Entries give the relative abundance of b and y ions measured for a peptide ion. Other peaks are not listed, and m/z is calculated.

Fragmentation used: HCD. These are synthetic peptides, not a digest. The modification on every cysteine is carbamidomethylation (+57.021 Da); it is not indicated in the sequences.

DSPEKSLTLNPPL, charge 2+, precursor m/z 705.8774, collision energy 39
132.102,0.030 [y1]
203.066,0.020 [b2]
229.155,0.930 [y2]
326.207,1.000 [y3]
429.162,0.020 [b4]
440.250,0.010 [y4]
486.256,0.010 [b9++]
557.257,0.020 [b5]
644.289,0.040 [b6]
757.373,0.010 [b7]
858.420,0.020 [b8]
971.504,0.010 [b9]
1085.547,0.010 [b10]

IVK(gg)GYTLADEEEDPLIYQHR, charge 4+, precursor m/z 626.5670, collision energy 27
175.119,0.080 [y1]
213.160,0.210 [b2]
312.178,0.110 [y2]
358.696,0.030 [y5++]
440.236,0.090 [y3]
445.261,0.060 [b7++]
455.298,0.050 [b3]
463.764,0.440 [y7++]
476.897,0.040 [y11+++]
521.277,0.160 [y8++]
538.293,0.040 [b9++]
585.799,0.210 [y9++]
603.300,0.580 [y4]
610.295,0.040 [y15+++]
650.320,0.360 [y10++]
675.382,0.090 [b5]
714.841,0.300 [y11++]
716.384,0.270 [y5]
764.369,0.220 [y18+++]
772.355,1.000 [y12++]
776.430,0.390 [b6]
797.392,0.080 [y19+++]
807.873,0.930 [y13++]
829.468,0.100 [y6]
864.415,0.140 [y14++]
889.514,0.180 [b7]
926.521,0.430 [y7]
960.551,0.060 [b8]
1041.548,0.150 [y8]
1075.578,0.050 [b9]

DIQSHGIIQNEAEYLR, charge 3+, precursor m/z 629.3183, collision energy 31
175.119,0.190 [y1]
229.118,0.110 [b2]
288.203,0.090 [y2]
357.177,0.040 [b3]
376.190,0.030 [b7++]
432.732,0.030 [b8++]
451.266,0.330 [y3]
496.762,0.020 [b9++]
553.783,0.040 [b10++]
580.309,0.470 [y4]
618.304,0.080 [b11++]
638.289,0.380 [b6]
651.346,1.000 [y5]
721.873,0.060 [y12++]
751.373,0.820 [b7]
765.389,0.030 [y13++]
780.389,0.290 [y6]
829.418,0.050 [y14++]
864.457,0.450 [b8]
894.432,0.600 [y7]
992.516,0.170 [b9]
1022.490,0.170 [y8]
1106.559,0.050 [b10]
1135.574,0.060 [y9]
1235.601,0.020 [b11]
1248.658,0.020 [y10]
1305.680,0.020 [y11]
1306.639,0.020 [b12]